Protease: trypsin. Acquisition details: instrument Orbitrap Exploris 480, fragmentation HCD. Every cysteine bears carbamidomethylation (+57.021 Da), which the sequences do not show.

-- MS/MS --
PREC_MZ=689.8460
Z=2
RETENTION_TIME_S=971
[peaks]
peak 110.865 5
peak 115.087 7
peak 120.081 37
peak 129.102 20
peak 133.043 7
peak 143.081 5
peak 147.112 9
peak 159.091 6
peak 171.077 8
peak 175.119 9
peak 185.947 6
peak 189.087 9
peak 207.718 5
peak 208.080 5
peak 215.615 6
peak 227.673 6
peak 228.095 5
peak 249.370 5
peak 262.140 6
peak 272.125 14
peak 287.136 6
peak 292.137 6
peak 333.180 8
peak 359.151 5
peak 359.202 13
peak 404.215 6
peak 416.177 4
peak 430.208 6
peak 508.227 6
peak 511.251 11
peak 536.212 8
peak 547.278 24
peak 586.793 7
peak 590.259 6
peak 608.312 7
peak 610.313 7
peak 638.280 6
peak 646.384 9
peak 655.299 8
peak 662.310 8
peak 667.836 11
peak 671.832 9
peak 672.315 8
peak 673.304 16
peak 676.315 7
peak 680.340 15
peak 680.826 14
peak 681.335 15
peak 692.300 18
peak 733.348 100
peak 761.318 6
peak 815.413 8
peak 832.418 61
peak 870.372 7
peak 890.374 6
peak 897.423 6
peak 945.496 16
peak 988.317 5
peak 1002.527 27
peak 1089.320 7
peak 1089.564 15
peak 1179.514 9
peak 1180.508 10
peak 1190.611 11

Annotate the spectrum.
733.35,y7
832.42,b9
1002.53,y10
547.28,b6
945.50,y9
681.34,prec-NH3 2+
1089.56,y11
680.83,prec-H2O 2+
272.13,b3-H2O
359.20,y3
1190.61,y12
175.12,y1
189.09,b2
171.08,b2-H2O
586.79,y12-H2O 2+
676.32,y6
262.14,a3
359.15,b4-H2O
416.18,b5-H2O

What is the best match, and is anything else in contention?
STTSGLVGESTPSR
Estimated probability: 99%